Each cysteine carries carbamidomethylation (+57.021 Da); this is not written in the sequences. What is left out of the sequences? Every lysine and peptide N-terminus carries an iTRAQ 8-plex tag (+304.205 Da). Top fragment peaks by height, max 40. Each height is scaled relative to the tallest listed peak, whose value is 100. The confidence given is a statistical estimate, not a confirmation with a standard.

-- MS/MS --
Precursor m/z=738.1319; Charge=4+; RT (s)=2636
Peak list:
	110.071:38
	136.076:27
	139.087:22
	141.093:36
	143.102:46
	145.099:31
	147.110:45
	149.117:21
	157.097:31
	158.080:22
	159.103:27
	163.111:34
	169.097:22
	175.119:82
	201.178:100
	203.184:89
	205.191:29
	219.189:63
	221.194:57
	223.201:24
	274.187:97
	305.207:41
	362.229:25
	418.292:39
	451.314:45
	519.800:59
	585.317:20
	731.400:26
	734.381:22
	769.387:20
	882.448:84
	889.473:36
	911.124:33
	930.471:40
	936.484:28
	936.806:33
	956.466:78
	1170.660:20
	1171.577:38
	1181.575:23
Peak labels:
175.119 → y1
274.187 → y2
731.400 → y6
889.473 → y8
1181.575 → y10
956.466 → y16(2+)
362.229 → b1
519.800 → b4(2+)
585.317 → b5(2+)
769.387 → b15(3+)
882.448 → y15-NH3(2+)
136.076 → immonium Y
Candidate sequences:
1) GKEDMLSQRDYESASLQEVR, fairly confident
Chemical formula: C110[13C]14H205N35[15N]2O43S | Precursor mass error: -4.7 ppm | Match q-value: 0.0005 | Residues whose order the peaks leave open: K2-D4, L6-D10, Y11-E12, S13-A14, L16-E18

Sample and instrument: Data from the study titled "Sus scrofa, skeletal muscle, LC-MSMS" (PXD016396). organism=Sus scrofa domesticus. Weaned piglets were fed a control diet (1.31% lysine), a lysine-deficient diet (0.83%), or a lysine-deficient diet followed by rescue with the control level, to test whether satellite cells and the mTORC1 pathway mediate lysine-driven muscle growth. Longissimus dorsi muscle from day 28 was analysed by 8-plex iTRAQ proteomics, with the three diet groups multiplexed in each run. Conditions of this sample: run type: fraction series; strain: Duroc x Landrace x Large White crossbred; material: longissimus dorsi skeletal muscle; multiplexed diets: control (1.31% lysine), lysine deficiency (0.83% lysine), lysine rescue, pooled reference; fraction: 10. The sample was digested using trypsin. Fragment spectra were generated by HCD and measured on Orbitrap Fusion.